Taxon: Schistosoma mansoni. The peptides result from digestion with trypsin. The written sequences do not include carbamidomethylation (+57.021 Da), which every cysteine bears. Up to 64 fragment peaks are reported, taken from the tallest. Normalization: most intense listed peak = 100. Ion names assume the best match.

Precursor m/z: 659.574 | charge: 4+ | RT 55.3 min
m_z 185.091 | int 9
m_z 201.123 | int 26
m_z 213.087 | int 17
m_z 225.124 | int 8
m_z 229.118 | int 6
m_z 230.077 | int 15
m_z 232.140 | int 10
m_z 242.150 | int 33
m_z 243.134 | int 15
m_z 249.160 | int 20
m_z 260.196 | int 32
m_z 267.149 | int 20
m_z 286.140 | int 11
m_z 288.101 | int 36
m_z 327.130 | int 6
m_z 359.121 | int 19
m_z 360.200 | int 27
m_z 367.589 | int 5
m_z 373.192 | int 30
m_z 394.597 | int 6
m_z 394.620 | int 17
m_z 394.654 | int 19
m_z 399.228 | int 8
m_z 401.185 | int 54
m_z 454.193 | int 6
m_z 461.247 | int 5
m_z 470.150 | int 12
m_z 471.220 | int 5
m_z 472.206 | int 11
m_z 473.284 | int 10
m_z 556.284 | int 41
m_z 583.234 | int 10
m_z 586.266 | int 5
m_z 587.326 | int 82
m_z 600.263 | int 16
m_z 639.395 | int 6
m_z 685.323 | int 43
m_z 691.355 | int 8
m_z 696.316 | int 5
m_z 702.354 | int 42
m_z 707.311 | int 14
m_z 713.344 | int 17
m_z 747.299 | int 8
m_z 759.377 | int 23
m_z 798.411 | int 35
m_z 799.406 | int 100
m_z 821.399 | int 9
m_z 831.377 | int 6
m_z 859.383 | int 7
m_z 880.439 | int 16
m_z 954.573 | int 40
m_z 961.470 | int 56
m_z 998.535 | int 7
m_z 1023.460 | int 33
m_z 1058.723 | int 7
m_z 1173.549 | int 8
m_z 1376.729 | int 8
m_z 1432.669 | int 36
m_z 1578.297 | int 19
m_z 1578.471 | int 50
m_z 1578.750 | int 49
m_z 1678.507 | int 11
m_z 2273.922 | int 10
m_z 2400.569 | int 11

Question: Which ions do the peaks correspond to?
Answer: 232.140 y2 +GR, 360.200 y3 +Q, 473.284 y4 +L, 587.326 y5 +N, 702.354 y6 +D, 799.406 y7 +P, 759.377 y13^2+, 880.439 y15^2+ +LE, 242.150 b2 +IQ, 471.220 b4 +ND, 600.263 b5 +E, 713.344 b6 +L, 685.323 y6-NH3, 225.124 b2-NH3, 454.193 b4-NH3, 583.234 b5-NH3, 696.316 b6-NH3, 859.383 b7-NH3, 327.130 int PDN, 359.121 int NDE, 472.206 int NDEL

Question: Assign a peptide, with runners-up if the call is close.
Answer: IQNDELYLEGIRNDYPDNLQGR [0.99]

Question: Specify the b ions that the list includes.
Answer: b2, b4, b5 and b6.

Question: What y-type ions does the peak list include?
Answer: y2, y3, y4, y5, y6, y7, y13 and y15.